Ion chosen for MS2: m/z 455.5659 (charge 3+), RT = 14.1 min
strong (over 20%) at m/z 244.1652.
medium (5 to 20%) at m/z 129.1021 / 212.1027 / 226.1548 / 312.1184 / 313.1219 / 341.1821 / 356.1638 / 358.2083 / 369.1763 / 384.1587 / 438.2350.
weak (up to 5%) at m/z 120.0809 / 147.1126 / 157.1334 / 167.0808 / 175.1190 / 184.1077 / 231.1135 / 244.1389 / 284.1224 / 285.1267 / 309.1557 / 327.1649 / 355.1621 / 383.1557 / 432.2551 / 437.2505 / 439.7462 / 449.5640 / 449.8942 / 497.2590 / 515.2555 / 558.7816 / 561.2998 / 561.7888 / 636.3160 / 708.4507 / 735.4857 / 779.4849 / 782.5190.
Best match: EFEQGKDVGSIR (60%)
Precursor neutral mass: 1363.676 Da
Peak labels:
  120.0809 F immonium
  175.1190 y1
  358.2083 y3-NH3
  432.2551 y4
  449.5640 p-H2O^3
  449.8942 p-NH3^3

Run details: The biological source of the sample is Akkermansia muciniphila ATCC BAA-835. Sample conditions: strain: MucT (ATCC BAA-835); material: cells; medium: basal medium; treatment: vehicle control; time: 21 h. Digestion of the proteins employed trypsin. Fragmentation by HCD; spectra measured on Orbitrap Exploris 480.